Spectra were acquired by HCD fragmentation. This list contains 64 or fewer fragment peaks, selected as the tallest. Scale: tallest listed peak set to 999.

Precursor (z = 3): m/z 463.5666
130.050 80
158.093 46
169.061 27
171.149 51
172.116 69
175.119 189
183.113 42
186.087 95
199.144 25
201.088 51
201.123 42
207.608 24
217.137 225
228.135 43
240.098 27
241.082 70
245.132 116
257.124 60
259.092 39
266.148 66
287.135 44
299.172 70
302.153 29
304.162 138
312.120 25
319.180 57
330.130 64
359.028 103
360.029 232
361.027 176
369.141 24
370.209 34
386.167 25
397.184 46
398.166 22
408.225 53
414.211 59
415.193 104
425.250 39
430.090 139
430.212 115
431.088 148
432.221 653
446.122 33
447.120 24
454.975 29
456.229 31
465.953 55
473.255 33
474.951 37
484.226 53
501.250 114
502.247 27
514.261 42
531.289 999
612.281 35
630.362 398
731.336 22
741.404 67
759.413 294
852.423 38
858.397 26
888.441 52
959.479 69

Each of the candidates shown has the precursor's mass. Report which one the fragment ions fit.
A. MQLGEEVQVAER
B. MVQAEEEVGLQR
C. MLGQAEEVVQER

MLGQAEEVVQER, option C.

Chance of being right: 99%
Annotation: y1 +R (175.119); y2 +E (304.162); y3 +Q (432.221); y4 +V (531.289); y4 2+ (266.148); y5 +V (630.362); y7 +EE (888.441); y8 +A (959.479); b2 +ML (245.132); b3 +G (302.153); b4 +Q (430.212); b5 +A (501.250); b8 +EEV (858.397); y1-NH3 (158.093); y2-NH3 (287.135); y3-H2O (414.211); y3-NH3 (415.193); y3-H2O 2+ (207.608); y4-NH3 (514.261); b5-NH3 (484.226); b6-H2O (612.281); a2 (217.137); a5 (473.255); VV-CO internal (171.149); GQ internal (186.087); VV internal (199.144); AE internal (201.088); VQ internal (228.135); EE-H2O internal (241.082); GQA internal (257.124); EE internal (259.092); LGQ internal (299.172); AEE-H2O internal (312.120); AEE internal (330.130); LGQA internal (370.209); GQAE internal (386.167)